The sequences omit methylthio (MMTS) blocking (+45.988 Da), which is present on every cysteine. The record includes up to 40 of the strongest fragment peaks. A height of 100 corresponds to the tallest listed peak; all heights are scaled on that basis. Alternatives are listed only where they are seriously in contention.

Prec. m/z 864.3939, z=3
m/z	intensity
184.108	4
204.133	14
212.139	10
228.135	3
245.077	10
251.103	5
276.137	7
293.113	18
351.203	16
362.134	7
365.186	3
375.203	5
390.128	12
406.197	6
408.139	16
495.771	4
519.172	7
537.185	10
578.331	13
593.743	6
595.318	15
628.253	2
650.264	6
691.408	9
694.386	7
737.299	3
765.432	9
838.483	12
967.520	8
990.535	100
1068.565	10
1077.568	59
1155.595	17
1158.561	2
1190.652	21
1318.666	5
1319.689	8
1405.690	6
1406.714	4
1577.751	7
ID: M[Oxidation]KQEQSHEGDSYSTEFINLFGK 0.99
Molecular formula: C112H167N29O40S; Precursor mass error: -1.8 ppm; Explained intensity: 30%; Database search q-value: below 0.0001; Precursor neutral mass: 2590.160 Da
Assignments:
184.108	4	?
204.133	14	y2
212.139	10	b2-CH4SO
228.135	3	?
245.077	10	?
251.103	5	?
276.137	7	b2
293.113	18	?
351.203	16	y3
362.134	7	?
365.186	3	?
375.203	5	internal-FIN
390.128	12	?
406.197	6	?
408.139	16	?
495.771	4	?
519.172	7	?
537.185	10	?
578.331	13	y5
593.743	6	b10^2
595.318	15	?
628.253	2	b11-H2O^2
650.264	6	?
691.408	9	y6
694.386	7	?
737.299	3	?
765.432	9	?
838.483	12	y7
967.520	8	y8
990.535	100	?
1068.565	10	y9
1077.568	59	?
1155.595	17	y10
1158.561	2	?
1190.652	21	?
1318.666	5	y11
1319.689	8	?
1405.690	6	y12
1406.714	4	?
1577.751	7	y14

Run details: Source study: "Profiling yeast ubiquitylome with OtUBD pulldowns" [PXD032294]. Sample from Saccharomyces cerevisiae. Conditions of this sample: material: whole cell lysate, affinity pulldown eluate; medium: YPD; time: mid-exponential phase. The enzyme used for digestion was trypsin. Mass spectrometer used: Q Exactive.